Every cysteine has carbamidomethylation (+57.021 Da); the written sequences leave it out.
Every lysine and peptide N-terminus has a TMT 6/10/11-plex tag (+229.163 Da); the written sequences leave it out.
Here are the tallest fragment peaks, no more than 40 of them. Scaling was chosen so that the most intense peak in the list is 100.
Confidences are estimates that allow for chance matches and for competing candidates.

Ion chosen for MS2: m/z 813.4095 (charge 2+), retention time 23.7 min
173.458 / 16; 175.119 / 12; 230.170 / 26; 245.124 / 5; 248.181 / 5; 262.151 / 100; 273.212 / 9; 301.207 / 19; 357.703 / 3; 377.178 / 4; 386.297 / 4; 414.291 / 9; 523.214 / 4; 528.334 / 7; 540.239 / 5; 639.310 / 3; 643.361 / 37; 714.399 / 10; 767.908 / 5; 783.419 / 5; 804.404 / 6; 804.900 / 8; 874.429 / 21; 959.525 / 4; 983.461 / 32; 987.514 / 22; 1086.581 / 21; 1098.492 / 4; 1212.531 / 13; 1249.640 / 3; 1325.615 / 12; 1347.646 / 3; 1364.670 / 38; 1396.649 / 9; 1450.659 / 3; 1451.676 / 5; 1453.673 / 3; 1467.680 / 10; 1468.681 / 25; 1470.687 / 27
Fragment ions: 175.12: y(1)+, 262.15: y(2)+, 377.18: y(3)+, 540.24: y(4)+, 639.31: y(5)+, 983.46: y(8)+, 1098.49: y(9)+, 1212.53: y(10)+, 1325.62: y(11)+, 301.21: b(1)+, 414.29: b(2)+, 528.33: b(3)+, 643.36: b(4)+, 714.40: b(5)+, 874.43: b(6)+, 987.51: b(7)+, 1086.58: b(8)+, 1249.64: b(9)+, 1364.67: b(10)+, 245.12: y(2)-NH3+, 523.21: y(4)-NH3+, 1347.65: b(10)-NH3+, 273.21: a(1)+, 386.30: a(2)+, 804.40: parent-H2O++, 804.90: parent-NH3++, 230.17: tag ion
Match: ALNDACLVYDSR
Confidence in the match: 99%
Also possible: n/a
Modifications: only the fixed ones | Elemental formula: C66[13C]4H113N18[15N]O23S | Calculated monoisotopic mass: 1624.8082 Da | Precursor mass error: -2.3 ppm | Intensity explained: 79% | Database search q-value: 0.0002 | Neutral mass: 1624.804 Da | Residues the ladder does not order: none

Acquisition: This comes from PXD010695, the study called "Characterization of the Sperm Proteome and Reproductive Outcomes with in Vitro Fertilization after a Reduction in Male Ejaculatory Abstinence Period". The sample is from Homo sapiens. Sample conditions: material: sperm from semen; clinical group: normal. Protease for the digest: trypsin. Instrument: Orbitrap Fusion, HCD.